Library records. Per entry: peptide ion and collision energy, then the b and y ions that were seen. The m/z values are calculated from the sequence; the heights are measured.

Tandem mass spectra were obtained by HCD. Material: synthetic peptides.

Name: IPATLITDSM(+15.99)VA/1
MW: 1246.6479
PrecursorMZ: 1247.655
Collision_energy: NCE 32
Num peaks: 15
211.144 70 b2
282.181 70 b3
336.159 20 y3
383.229 929 b4
423.191 20 y4
496.313 999 b5
609.397 260 b6
639.265 20 y6
710.445 60 b7
752.349 20 y7
825.472 220 b8
912.504 80 b9
1059.539 70 b10
1134.571 30 y11
1158.608 20 b11

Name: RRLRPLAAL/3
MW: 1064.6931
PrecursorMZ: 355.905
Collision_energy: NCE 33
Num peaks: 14
132.102 886 y1
157.108 82 b2++
203.139 196 y2
291.701 103 b4++
313.210 21 b2
340.227 113 b5++
396.769 793 b6++
426.294 21 b3
432.288 999 b7++
467.806 258 b8++
582.395 21 b4
640.414 31 y6
679.447 21 b5
753.498 21 y7

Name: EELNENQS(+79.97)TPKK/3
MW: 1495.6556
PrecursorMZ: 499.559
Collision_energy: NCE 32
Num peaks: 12
147.113 689 y1
186.634 50 y3++
259.092 410 b2
275.208 220 y2
372.177 50 b3
372.261 999 y3
441.708 170 y7++
473.308 310 y4
563.250 290 y9++
619.792 70 y10++
640.307 170 y5
882.408 210 y7

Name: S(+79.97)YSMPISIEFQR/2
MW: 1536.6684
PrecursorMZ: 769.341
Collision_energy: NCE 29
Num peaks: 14
175.119 30 y1
303.178 20 y2
331.069 140 b2
418.101 170 b3
450.246 50 y3
495.274 140 y8++
560.795 30 y9++
579.289 100 y4
692.373 60 y5
779.405 200 y6
892.489 50 y7
989.541 999 y8
1120.582 80 y9
1207.614 40 y10